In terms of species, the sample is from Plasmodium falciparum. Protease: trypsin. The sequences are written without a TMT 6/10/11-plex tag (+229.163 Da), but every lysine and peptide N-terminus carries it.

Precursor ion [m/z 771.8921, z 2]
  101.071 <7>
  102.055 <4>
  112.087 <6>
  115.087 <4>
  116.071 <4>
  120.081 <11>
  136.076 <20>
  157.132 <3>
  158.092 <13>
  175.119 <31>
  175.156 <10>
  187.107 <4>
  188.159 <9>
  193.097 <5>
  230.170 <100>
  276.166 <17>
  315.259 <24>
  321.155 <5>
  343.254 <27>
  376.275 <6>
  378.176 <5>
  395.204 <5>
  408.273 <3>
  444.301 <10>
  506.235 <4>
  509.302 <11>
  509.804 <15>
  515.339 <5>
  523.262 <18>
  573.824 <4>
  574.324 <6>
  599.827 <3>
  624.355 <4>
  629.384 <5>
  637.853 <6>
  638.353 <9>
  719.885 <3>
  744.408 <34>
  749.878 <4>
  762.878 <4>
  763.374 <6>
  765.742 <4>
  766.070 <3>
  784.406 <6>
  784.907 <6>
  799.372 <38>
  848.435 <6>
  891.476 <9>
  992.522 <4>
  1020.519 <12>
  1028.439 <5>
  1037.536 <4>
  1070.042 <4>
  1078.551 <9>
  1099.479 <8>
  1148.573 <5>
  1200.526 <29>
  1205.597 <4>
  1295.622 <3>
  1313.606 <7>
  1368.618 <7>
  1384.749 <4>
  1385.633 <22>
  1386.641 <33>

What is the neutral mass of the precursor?
Mass (neutral) 1541.770 Da, computed as (m/z − 1.00728) × 2.

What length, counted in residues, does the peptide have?
The peptide has 11 residues.

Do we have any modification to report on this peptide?
None to report.

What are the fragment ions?
175.119 -> y1 | 395.204 -> y3 | 523.262 -> y4 | 799.372 -> y6 | 1028.439 -> y8 | 1099.479 -> y9 | 1200.526 -> y10 | 343.254 -> b1 | 444.301 -> b2 | 515.339 -> b3 | 629.384 -> b4 | 744.408 -> b5 | 891.476 -> b6 | 1020.519 -> b7 | 1148.573 -> b8 | 1205.597 -> b9 | 158.092 -> y1-NH3 | 321.155 -> y2-NH3 | 378.176 -> y3-NH3 | 506.235 -> y4-NH3 | 315.259 -> a1 | 992.522 -> a7 | 762.878 -> parent-H2O++ | 763.374 -> parent-NH3++ | 101.071 -> imm(Q) | 102.055 -> imm(E) | 112.087 -> imm(R-NH3) | 120.081 -> imm(F) | 136.076 -> imm(Y) | 230.170 -> whole tag

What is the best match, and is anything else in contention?
ITANDFEQGYR [near certain]